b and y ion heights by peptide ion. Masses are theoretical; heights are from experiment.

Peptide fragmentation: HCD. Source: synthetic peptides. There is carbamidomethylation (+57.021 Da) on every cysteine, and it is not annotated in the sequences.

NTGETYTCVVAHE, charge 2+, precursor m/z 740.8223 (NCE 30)
148.060 15.0 = y1
216.098 100.0 = b2
273.119 13.0 = b3
285.119 49.0 = y2
356.156 46.0 = y3
402.162 15.0 = b4
455.225 35.0 = y4
489.721 5.0 = y8++
503.210 6.0 = b5
554.293 12.0 = y5
667.296 4.0 = b12++
714.324 38.0 = y6
815.372 65.0 = y7
978.435 54.0 = y8
1079.483 61.0 = y9
1208.525 23.0 = y10
1265.547 68.0 = y11

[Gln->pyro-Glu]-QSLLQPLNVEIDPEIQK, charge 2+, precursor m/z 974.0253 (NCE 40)
147.113 7.0 = y1
275.171 20.0 = y2
312.155 15.0 = b3
388.255 24.0 = y3
425.239 25.0 = b4
486.256 4.0 = y8++
517.298 5.0 = y4
553.298 24.0 = b5
614.351 100.0 = y5
649.354 3.0 = y11++
650.351 3.0 = b6
729.378 12.0 = y6
763.435 2.0 = b7
842.462 6.0 = y7
971.504 8.0 = y8
1070.573 4.0 = y9
1184.616 5.0 = y10
1297.700 1.0 = y11
1394.753 8.0 = y12

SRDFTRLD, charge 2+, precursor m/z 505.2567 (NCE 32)
134.045 7.0 = y1
244.140 14.0 = b2
247.129 15.0 = y2
304.145 5.0 = b5++
359.167 23.0 = b3
382.196 100.0 = b6++
403.230 6.0 = y3
438.738 28.0 = b7++
461.741 5.0 = y7++
504.278 15.0 = y4
506.236 13.0 = b4
607.283 18.0 = b5
651.346 40.0 = y5
766.373 81.0 = y6

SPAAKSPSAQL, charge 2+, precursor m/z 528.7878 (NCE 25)
132.102 13.0 = y1
185.092 33.0 = b2
256.129 21.0 = b3
260.160 20.0 = y2
327.166 20.0 = b4
331.198 5.0 = y3
363.693 3.0 = b8++
399.211 12.0 = b9++
436.745 3.0 = y9++
463.241 100.0 = b10++
485.272 30.0 = y10++
515.282 9.0 = y5
542.293 7.0 = b6
602.314 10.0 = y6
639.346 2.0 = b7
726.378 13.0 = b8
730.409 16.0 = y7
797.415 51.0 = b9
801.446 26.0 = y8
872.484 40.0 = y9
925.474 19.0 = b10

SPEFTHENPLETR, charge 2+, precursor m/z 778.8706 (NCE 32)
175.119 22.0 = y1
185.092 28.0 = b2
276.167 63.0 = y2
314.135 53.0 = b3
405.209 11.0 = y3
461.203 17.0 = b4
498.249 41.0 = y8++
520.228 3.0 = b9++
548.773 22.0 = y9++
562.251 12.0 = b5
615.346 58.0 = y5
622.307 35.0 = y10++
686.828 17.0 = y11++
699.310 11.0 = b6
729.389 72.0 = y6
735.355 45.0 = y12++
858.432 79.0 = y7
942.395 17.0 = b8
995.490 100.0 = y8
1039.448 2.0 = b9
1096.538 79.0 = y9
1152.532 4.0 = b10
1243.607 37.0 = y10
1281.575 12.0 = b11
1372.649 24.0 = y11

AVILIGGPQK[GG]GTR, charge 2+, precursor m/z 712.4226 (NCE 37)
171.113 26.0 = b2
175.119 5.0 = y1
284.197 51.0 = b3
333.188 5.0 = y3
397.281 12.0 = b4
400.722 7.0 = y6++
429.233 3.0 = y7++
457.744 3.0 = y8++
514.286 2.0 = y9++
575.326 4.0 = y4
703.385 2.0 = y5
800.437 14.0 = y6
857.459 23.0 = y7
914.480 100.0 = y8
1027.564 49.0 = y9
1140.648 22.0 = y10
1253.732 5.0 = y11

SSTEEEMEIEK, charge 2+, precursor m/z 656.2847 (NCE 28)
147.113 23.0 = y1
175.071 14.0 = b2
276.155 20.0 = y2
389.239 13.0 = y3
405.162 4.0 = b4
518.282 14.0 = y4
534.204 3.0 = b5
569.253 29.0 = y9++
649.323 30.0 = y5
778.365 56.0 = y6
907.408 100.0 = y7
1036.450 64.0 = y8
1137.498 35.0 = y9

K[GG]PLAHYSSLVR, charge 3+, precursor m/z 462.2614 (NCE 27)
175.119 7.0 = y1
274.187 2.0 = y2
331.193 23.0 = b5++
340.198 2.0 = b2
362.703 6.0 = y6++
387.271 3.0 = y3
412.724 9.0 = b6++
431.233 14.0 = y7++
466.751 14.0 = y8++
474.303 23.0 = y4
499.756 2.0 = b8++
523.293 16.0 = y9++
524.319 13.0 = b4
556.298 2.0 = b9++
561.336 67.0 = y5
571.819 100.0 = y10++
661.378 21.0 = b5
724.399 46.0 = y6
861.458 7.0 = y7
932.495 6.0 = y8
1045.579 2.0 = y9
1142.632 1.0 = y10

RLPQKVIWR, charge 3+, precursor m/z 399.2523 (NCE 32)
175.119 34.0 = y1
270.192 74.0 = b2
351.227 2.0 = y5++
361.198 34.0 = y2
361.737 17.0 = b6++
367.245 5.0 = b3
474.282 100.0 = y3
495.304 53.0 = b4
573.351 82.0 = y4
623.399 23.0 = b5
701.446 23.0 = y5
722.467 1.0 = b6
829.504 3.0 = y6
926.557 1.0 = y7